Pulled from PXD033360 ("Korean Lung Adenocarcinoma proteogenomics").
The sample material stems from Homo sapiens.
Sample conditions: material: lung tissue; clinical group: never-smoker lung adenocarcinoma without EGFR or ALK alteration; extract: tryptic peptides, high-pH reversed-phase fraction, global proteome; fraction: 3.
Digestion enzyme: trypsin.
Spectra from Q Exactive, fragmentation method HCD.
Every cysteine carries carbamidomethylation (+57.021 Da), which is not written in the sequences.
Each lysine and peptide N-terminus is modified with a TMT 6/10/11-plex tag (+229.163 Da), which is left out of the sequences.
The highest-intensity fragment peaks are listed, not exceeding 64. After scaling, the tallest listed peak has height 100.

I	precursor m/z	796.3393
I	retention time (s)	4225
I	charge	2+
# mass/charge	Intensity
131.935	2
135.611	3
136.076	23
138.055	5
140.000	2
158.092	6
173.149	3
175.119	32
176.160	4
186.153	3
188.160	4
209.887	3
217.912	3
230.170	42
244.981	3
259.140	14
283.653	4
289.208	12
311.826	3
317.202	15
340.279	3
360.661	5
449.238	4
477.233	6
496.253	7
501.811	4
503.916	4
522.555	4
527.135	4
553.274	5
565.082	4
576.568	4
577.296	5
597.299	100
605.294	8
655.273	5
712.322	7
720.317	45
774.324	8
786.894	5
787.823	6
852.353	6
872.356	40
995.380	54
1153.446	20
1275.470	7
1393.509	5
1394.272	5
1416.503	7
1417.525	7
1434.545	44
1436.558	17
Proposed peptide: SCQDCDTGYTR (prob. 99%)
Mods: only the fixed ones | Formula: C59[13C]4H99N18[15N]O25S2 | Mass error: +2.2 ppm | Matched intensity: 71% | Backbone bonds with an ion: 9 of 10 | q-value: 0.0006 | Protein: Basement membrane-specific heparan sulfate proteoglycan core protein (HSPG2, P98160) | Species: Homo sapiens | Observed mass: 1590.664 Da | Order not shown by the fragments: Y9-T10
Peak identities: 136.076 = immonium Y | 158.092 = y1-17 | 175.119 = y1 | 230.170 = intact tag | 259.140 = y2-17 | 289.208 = a1 | 317.202 = b1 | 449.238 = a2 | 477.233 = b2 | 496.253 = y4 | 577.296 = a3 | 597.299 = y5 | 605.294 = b3 | 712.322 = y6 | 720.317 = b4 | 787.823 = p-17(2+) | 872.356 = y7 | 995.380 = b6 | 1153.446 = b8 | 1275.470 = y10